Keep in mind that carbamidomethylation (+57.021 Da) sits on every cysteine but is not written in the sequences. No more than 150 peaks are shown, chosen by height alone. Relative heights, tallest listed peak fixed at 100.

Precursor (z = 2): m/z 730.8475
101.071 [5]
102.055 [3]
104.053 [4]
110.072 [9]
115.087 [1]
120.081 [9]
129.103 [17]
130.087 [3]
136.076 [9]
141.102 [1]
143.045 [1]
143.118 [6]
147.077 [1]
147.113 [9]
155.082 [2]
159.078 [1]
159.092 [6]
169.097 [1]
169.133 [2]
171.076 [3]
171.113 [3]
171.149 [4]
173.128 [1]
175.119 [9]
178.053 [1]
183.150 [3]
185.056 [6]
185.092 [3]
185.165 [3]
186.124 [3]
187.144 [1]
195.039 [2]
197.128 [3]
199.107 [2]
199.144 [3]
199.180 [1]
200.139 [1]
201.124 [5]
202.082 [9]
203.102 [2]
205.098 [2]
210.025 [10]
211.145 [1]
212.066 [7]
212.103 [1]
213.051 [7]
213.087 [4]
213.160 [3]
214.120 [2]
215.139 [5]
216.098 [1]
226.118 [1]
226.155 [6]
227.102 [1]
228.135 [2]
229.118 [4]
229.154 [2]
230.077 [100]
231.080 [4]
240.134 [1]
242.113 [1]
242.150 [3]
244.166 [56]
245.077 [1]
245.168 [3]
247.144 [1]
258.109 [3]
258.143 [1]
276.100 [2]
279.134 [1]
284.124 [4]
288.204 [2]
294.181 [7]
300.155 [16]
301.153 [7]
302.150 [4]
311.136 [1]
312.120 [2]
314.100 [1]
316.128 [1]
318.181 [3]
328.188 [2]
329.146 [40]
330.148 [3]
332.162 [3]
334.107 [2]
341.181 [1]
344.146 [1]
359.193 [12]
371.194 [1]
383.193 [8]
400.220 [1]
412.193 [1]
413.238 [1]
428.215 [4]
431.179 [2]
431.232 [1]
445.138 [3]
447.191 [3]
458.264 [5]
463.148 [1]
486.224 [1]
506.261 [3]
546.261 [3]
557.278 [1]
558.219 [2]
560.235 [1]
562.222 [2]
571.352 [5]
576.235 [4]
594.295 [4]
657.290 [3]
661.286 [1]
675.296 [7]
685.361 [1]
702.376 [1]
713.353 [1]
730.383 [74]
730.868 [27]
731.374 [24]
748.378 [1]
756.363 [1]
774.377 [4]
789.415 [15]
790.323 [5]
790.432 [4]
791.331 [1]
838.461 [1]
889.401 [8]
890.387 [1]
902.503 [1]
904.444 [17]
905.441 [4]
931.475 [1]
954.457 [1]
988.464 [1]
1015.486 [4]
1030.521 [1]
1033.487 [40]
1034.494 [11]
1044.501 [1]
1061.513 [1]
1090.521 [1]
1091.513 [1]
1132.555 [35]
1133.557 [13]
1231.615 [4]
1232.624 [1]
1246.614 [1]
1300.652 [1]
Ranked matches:
#1 DNVVEDSMLVDPK [near certain]
Elemental formula: C61H101N15O24S
Calculated monoisotopic mass: 1459.6865 Da
Cleavages seen: 11 of 12
From protein: Vigilin (HDLBP, Q00341)
Residues: 798-810
Protein's organism: Homo sapiens
Precursor neutral mass: 1459.680 Da
Order not fixed by the main ion series: D1-N2
Assigned peaks: 230.077 -> b2, 244.166 -> y2, 1033.487 -> y9, 329.146 -> b3, 1132.555 -> y10, 904.444 -> y8, 129.103 -> y1-H2O, 789.415 -> y7, 1133.557 -> y10 iso1, 359.193 -> y3, 1034.494 -> y9 iso1, 202.082 -> a2, 147.113 -> y1, 212.066 -> b2-H2O, 301.153 -> a3, 213.051 -> b2-NH3, 226.155 -> y2-H2O, 458.264 -> y4, 571.352 -> y5, 201.124 -> int VE-CO, 171.149 -> int VV-CO, 428.215 -> b4, 231.080 -> b2 iso1, 213.087 -> int DP, 229.118 -> int VE, 104.053 -> imm. M, 905.441 -> y8 iso1, 1015.486 -> y9-H2O, 1231.615 -> y11, 130.087 -> y1-NH3, 447.191 -> int DSML, 245.168 -> y2 iso1, 199.144 -> int VV, 330.148 -> b3 iso1, 332.162 -> int SML, 213.160 -> int LV, 186.124 -> int NV-CO, 102.055 -> imm. E, 185.092 -> int DP-CO, 185.165 -> int LV-CO, 312.120 -> b3-NH3, 214.120 -> int NV, 328.188 -> int VVE, 334.107 -> int DSM, 431.179 -> int VEDS, 463.148 -> int EDSM, 702.376 -> y6, 1232.624 -> y11 iso1, 431.232 -> int SMLV, 341.181 -> y3-H2O, 685.361 -> y6-NH3, 400.220 -> a4, 344.146 -> int VED, 311.136 -> b3-H2O, 245.077 -> int ED

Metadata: Species of origin: Homo sapiens. Tandem mass spectra were obtained by HCD.